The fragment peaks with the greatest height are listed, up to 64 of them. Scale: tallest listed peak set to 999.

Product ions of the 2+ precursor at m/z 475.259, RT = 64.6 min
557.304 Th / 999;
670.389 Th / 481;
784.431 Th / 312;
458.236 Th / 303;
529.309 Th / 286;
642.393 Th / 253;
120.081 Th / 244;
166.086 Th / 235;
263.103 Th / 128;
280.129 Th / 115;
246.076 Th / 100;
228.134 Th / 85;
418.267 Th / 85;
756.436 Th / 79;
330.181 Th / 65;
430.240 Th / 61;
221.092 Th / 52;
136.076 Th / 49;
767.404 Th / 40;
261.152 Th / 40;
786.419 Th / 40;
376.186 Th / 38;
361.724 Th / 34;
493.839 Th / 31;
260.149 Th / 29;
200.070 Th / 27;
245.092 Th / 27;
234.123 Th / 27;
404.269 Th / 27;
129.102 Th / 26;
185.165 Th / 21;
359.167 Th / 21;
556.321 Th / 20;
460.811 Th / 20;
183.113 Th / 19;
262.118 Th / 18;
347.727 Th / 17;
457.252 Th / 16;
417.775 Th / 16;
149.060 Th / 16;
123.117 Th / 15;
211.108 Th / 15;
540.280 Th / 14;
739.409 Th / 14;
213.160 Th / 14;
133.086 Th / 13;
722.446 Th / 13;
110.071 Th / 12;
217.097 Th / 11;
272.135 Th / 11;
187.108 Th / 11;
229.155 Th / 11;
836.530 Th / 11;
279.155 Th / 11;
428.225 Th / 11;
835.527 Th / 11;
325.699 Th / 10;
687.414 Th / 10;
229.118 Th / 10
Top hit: RDSVVLNF
Probability correct: 99%
Modified residues: none | Molecular formula: C42H68N12O13 | Intensity explained: 80% | Bond coverage: 6 of 7 | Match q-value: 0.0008 | Organism: Homo sapiens | Order taken from the database: R1-D2
Interpreted peaks:
557.304 Th / 999 = b(5);
670.389 Th / 481 = b(6);
784.431 Th / 312 = b(7);
458.236 Th / 303 = b(4);
529.309 Th / 286 = a(5);
642.393 Th / 253 = a(6);
120.081 Th / 244 = Imm-F;
166.086 Th / 235 = y(1);
263.103 Th / 128 = y(2)-17;
280.129 Th / 115 = y(2);
246.076 Th / 100 = ?;
228.134 Th / 85 = int(LN);
418.267 Th / 85 = ?;
756.436 Th / 79 = a(7);
330.181 Th / 65 = ?;
430.240 Th / 61 = a(4);
221.092 Th / 52 = ?;
136.076 Th / 49 = ?;
767.404 Th / 40 = b(7)-17;
261.152 Th / 40 = ?;
786.419 Th / 40 = ?;
376.186 Th / 38 = y(3)-17;
361.724 Th / 34 = ?;
493.839 Th / 31 = ?;
260.149 Th / 29 = ?;
200.070 Th / 27 = ?;
245.092 Th / 27 = ?;
234.123 Th / 27 = ?;
404.269 Th / 27 = ?;
129.102 Th / 26 = ?;
185.165 Th / 21 = int(VL-28);
359.167 Th / 21 = b(3);
556.321 Th / 20 = ?;
460.811 Th / 20 = ?;
183.113 Th / 19 = ?;
262.118 Th / 18 = y(2)-18;
347.727 Th / 17 = ?;
457.252 Th / 16 = ?;
417.775 Th / 16 = ?;
149.060 Th / 16 = ?;
123.117 Th / 15 = ?;
211.108 Th / 15 = ?;
540.280 Th / 14 = b(5)-17;
739.409 Th / 14 = ?;
213.160 Th / 14 = int(VL);
133.086 Th / 13 = ?;
722.446 Th / 13 = ?;
110.071 Th / 12 = ?;
217.097 Th / 11 = ?;
272.135 Th / 11 = b(2);
187.108 Th / 11 = int(SV);
229.155 Th / 11 = ?;
836.530 Th / 11 = ?;
279.155 Th / 11 = b(5)(2+);
428.225 Th / 11 = ?;
835.527 Th / 11 = ?;
325.699 Th / 10 = ?;
687.414 Th / 10 = ?;
229.118 Th / 10 = ?

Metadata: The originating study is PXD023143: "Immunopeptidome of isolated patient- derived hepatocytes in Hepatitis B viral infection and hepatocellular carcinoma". The sample derives from Homo sapiens. Sample conditions: extract: HLA-I bound peptides (immunoprecipitation). Peptides analyzed as is, no protease digest. Instrument = Orbitrap Fusion Lumos; fragmentation = HCD.